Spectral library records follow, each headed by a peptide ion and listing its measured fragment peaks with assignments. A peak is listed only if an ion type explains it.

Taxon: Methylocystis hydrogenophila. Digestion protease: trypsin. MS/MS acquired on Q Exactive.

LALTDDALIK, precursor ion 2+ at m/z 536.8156
84.08 6 imm(K-NH3)
86.10 100 imm(L/I)
129.10 8 y1-H2O
130.09 5 y1-NH3
147.11 11 y1
157.13 38 a2
185.13 31 b2
260.20 4 y2
559.34 5 y5
611.30 4 b6-H2O
629.32 4 b6
674.37 9 y6
775.42 24 y7
888.50 20 y8
959.54 11 y9
Confidence: 0.99